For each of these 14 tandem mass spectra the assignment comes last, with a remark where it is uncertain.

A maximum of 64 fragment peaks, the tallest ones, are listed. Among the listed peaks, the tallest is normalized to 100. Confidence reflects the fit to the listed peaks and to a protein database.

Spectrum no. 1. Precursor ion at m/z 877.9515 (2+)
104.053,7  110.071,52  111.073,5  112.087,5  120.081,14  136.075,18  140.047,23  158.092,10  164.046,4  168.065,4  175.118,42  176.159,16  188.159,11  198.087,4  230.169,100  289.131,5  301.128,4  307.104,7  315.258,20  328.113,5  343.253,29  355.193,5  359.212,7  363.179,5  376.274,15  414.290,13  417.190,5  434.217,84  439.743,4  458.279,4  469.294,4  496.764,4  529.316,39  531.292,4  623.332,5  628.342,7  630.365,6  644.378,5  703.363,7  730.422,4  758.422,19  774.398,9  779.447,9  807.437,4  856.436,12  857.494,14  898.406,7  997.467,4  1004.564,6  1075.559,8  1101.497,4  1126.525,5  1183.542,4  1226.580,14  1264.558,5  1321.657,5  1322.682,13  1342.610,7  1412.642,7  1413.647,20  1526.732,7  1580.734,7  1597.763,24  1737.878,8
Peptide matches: no reliable match

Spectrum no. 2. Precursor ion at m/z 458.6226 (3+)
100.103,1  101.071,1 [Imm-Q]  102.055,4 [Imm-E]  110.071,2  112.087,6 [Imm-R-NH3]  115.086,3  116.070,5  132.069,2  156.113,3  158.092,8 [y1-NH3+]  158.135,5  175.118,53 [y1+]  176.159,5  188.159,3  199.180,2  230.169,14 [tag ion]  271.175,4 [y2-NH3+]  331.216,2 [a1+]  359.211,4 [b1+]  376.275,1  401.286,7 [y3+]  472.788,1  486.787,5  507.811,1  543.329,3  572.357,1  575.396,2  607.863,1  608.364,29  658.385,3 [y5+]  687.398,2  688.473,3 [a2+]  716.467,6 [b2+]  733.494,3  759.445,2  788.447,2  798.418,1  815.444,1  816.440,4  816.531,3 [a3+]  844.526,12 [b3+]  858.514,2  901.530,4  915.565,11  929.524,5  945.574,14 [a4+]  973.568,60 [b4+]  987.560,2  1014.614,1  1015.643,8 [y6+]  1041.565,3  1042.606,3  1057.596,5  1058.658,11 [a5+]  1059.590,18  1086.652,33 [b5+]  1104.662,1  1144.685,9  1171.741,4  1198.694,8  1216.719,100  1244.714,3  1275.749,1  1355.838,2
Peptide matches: {"[+229.1629]-EK[+229.1629]QELIR": 0.90}
Residues whose order the peaks leave open: none

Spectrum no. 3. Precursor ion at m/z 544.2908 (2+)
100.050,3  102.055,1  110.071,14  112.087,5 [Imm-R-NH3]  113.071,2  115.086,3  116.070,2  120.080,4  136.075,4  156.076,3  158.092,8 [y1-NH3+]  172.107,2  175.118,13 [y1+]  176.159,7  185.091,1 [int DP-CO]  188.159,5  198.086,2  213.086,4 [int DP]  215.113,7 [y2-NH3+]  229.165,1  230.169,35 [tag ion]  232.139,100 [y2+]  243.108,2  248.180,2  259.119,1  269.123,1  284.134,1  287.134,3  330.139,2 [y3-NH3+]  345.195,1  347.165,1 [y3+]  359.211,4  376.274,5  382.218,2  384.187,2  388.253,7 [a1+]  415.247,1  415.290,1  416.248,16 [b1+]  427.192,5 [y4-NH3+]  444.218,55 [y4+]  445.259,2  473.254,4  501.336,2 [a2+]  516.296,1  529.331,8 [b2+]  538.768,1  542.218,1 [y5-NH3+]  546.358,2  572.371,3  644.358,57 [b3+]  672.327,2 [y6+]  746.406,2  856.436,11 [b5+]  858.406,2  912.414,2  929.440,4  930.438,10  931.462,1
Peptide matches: {"[+229.1629]-WLDPDGR": 0.90}
Residues whose order the peaks leave open: none

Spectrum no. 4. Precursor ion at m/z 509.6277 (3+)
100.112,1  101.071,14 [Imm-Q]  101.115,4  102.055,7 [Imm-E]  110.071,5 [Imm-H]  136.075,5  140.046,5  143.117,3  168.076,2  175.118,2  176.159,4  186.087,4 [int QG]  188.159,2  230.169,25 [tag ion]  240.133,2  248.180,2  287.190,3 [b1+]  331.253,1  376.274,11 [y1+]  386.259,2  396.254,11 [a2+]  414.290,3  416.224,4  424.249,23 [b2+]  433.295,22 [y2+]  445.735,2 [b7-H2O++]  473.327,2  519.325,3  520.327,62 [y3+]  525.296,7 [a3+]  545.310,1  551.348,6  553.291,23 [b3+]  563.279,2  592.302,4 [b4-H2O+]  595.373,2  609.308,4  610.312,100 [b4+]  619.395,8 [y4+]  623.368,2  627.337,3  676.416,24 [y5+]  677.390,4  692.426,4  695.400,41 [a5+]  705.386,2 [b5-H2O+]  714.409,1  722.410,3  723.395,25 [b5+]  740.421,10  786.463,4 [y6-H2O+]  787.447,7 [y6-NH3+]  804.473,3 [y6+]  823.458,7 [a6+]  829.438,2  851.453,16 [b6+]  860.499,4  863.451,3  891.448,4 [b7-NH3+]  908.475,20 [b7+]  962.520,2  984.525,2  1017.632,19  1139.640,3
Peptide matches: {"[+229.1629]-GHEGLQGVSGK[+229.1629]": 0.99}
Residues whose order the peaks leave open: none

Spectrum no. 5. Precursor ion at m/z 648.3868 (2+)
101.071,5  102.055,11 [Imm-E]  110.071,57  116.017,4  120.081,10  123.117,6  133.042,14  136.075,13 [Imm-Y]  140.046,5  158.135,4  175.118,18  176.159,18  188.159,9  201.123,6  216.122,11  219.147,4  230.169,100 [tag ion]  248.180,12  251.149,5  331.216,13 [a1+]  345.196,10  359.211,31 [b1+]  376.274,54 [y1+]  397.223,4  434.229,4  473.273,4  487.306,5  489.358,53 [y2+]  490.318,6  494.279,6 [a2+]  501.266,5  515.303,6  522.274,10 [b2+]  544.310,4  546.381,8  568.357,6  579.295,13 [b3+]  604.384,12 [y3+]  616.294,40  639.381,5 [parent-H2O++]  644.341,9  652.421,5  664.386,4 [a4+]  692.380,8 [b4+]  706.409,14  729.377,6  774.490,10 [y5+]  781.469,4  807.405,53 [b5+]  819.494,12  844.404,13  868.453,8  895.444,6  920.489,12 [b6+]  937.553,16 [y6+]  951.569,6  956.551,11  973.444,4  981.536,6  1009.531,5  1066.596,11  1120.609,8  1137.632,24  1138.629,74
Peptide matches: {"[+229.1629]-EYGIDIK[+229.1629]": 0.85, "anything else": 0.15}
Residues whose order the peaks leave open: none

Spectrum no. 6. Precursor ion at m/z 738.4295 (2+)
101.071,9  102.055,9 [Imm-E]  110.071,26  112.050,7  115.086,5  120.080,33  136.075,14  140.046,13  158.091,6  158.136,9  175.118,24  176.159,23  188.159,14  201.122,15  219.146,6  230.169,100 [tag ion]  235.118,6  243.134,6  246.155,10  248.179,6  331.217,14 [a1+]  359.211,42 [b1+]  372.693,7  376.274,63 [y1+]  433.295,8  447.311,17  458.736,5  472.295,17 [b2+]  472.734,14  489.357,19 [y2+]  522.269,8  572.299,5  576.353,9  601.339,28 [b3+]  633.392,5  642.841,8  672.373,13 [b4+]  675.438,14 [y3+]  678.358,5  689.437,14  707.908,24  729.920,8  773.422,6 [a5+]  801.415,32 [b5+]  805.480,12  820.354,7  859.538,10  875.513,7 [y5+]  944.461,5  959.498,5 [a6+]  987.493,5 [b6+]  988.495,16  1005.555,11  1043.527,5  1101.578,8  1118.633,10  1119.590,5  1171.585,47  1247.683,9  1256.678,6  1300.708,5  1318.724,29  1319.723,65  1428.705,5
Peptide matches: {"[+229.1629]-ELEAEWLK[+229.1629]": 0.95}
Residues whose order the peaks leave open: none

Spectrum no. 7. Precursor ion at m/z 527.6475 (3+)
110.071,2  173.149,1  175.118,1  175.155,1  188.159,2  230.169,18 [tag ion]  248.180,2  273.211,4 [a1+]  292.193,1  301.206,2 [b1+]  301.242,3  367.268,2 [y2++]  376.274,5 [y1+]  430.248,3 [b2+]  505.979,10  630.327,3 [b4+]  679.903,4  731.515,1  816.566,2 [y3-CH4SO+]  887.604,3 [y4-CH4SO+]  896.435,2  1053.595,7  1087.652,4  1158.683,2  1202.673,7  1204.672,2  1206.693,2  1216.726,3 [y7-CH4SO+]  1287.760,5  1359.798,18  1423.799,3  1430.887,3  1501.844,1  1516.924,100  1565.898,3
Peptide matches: {"[+229.1629]-AEAEAM[+15.9949]K[+229.1629]K[+229.1629]": 0.85, "anything else": 0.15}
Residues whose order the peaks leave open: A3-E4, A5-M6

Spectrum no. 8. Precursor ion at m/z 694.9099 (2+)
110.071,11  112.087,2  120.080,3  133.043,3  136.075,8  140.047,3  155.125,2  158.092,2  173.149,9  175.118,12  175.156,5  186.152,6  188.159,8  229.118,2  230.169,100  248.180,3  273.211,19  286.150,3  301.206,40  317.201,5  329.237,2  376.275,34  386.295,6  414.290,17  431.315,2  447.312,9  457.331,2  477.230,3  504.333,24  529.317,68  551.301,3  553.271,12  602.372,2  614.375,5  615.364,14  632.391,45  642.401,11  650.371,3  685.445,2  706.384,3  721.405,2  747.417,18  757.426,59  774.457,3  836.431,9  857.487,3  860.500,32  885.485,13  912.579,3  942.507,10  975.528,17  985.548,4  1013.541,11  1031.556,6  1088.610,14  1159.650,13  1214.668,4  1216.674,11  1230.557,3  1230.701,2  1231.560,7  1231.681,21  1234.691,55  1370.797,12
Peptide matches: unknown

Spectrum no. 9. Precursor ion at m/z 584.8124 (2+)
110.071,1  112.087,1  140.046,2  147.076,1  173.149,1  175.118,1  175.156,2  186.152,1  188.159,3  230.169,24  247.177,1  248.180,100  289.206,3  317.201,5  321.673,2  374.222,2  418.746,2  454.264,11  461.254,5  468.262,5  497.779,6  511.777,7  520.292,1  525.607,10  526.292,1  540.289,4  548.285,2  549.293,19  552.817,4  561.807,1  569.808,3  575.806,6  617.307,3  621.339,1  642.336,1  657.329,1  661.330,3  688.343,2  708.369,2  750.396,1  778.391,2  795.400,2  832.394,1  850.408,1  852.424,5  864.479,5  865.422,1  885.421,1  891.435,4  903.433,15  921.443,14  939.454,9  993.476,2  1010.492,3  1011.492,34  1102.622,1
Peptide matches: unknown

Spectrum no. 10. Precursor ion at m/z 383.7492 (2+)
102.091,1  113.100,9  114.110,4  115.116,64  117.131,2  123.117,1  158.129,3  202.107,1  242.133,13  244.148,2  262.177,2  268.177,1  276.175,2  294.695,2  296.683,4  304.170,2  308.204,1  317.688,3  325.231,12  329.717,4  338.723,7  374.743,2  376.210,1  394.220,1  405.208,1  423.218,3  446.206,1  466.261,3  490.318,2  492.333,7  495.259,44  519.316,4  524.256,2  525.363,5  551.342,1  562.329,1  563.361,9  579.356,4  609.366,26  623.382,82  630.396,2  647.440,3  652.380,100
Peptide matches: unidentified

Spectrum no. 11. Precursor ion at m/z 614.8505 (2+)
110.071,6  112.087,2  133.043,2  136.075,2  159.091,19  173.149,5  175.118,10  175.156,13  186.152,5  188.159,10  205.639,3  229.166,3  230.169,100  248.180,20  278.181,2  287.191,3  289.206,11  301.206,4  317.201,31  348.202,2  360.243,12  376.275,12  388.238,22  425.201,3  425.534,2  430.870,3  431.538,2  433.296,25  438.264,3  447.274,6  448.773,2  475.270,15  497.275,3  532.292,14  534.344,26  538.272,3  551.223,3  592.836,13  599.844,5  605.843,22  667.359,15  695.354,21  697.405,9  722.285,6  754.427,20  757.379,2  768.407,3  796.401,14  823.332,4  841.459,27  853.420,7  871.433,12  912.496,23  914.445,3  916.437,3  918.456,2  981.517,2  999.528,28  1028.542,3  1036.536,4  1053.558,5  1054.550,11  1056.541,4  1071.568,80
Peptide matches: no confident match

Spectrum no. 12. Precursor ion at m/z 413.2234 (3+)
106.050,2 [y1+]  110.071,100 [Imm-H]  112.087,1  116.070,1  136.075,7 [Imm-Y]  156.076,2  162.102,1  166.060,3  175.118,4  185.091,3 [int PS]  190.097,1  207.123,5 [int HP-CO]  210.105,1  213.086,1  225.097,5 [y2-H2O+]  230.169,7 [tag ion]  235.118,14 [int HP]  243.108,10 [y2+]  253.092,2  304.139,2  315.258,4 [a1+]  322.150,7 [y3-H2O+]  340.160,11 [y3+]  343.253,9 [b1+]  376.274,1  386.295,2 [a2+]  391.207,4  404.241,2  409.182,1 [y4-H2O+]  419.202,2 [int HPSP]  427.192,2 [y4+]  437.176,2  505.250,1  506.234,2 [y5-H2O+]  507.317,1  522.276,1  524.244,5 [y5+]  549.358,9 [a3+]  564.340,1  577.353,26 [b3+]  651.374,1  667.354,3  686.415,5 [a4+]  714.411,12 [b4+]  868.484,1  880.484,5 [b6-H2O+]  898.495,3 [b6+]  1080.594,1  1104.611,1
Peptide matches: {"[+229.1629]-IAYHPSPHS": 0.98}
Residues whose order the peaks leave open: A2-Y3

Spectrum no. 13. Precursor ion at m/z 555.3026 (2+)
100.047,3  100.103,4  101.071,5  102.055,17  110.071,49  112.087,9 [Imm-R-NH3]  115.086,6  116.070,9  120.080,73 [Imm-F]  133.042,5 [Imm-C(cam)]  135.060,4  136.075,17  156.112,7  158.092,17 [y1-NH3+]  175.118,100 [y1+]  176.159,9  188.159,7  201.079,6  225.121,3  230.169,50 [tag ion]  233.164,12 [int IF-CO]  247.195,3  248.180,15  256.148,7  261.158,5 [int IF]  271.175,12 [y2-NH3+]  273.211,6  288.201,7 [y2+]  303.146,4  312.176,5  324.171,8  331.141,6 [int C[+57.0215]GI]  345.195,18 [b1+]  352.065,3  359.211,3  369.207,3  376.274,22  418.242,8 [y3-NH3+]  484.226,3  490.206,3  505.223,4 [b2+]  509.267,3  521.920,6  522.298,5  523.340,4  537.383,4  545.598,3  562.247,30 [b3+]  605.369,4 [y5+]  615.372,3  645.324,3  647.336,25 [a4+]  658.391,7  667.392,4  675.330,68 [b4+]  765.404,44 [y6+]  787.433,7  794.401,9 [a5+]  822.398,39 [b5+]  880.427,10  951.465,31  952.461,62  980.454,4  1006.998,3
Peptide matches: {"[+229.1629]-DC[+57.0215]GIFIR": 0.85, "anything else": 0.15}
Residues whose order the peaks leave open: none

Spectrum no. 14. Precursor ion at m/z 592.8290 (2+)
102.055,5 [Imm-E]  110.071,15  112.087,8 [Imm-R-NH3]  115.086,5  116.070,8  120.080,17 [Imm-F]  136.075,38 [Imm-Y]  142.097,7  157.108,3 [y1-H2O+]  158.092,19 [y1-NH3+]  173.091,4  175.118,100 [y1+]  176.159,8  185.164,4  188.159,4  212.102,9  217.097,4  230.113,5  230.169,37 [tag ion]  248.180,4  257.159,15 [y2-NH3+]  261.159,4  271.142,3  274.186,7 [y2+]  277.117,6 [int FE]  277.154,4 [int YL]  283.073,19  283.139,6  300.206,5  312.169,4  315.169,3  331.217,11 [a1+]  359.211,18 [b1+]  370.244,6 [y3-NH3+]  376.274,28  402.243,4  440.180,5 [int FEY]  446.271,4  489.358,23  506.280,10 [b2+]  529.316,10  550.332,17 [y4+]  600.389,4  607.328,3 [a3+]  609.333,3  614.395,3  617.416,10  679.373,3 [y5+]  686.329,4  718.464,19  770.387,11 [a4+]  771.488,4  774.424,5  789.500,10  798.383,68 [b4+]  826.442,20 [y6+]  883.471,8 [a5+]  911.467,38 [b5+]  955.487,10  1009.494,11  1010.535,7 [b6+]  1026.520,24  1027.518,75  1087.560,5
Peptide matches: {"[+229.1629]-EFEYLVR": 0.85, "anything else": 0.15}
Residues whose order the peaks leave open: none

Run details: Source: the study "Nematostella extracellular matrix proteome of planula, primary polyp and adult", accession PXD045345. Material from Nematostella vectensis was analysed. The study defines the extracellular matrix proteome (matrisome) of the sea anemone Nematostella vectensis and how it changes across life stages. Decellularized mesoglea from planula larvae (3 dpf), primary polyps (10 dpf) and adults was analysed in biological triplicates by TMT9plex quantitative proteomics with high pH fractionation. Enzymatic digestion was performed using trypsin. Instrument = Q Exactive.